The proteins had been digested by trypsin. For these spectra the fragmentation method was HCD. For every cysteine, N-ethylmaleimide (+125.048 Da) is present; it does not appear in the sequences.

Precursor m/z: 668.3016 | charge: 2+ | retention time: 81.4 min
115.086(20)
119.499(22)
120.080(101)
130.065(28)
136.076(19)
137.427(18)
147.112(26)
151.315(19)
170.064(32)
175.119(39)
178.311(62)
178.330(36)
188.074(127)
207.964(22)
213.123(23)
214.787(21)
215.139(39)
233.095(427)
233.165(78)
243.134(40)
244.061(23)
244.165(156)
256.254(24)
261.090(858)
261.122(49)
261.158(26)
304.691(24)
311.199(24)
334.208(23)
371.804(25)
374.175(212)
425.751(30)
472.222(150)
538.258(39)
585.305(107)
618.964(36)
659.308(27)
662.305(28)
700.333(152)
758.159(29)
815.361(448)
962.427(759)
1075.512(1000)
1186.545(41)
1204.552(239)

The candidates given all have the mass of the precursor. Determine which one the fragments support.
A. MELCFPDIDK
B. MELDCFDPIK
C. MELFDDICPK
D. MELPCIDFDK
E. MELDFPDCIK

Candidate C. Matches (b and y ions) = 7 for A, 7 for B, 12 for C, 7 for D and 8 for E.

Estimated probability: 99%
Ions assigned:
mz,ion
147.112,y1
244.165,y2
472.222,y3
585.305,y4
700.333,y5
815.361,y6
962.427,y7
1075.512,y8
538.258,y8²⁺
1204.552,y9
261.090,b2
374.175,b3
1186.545,y9-H2O
233.095,a2
215.139,internal EL-CO
233.165,internal LF-CO
243.134,internal EL
261.158,internal LF
120.080,imm F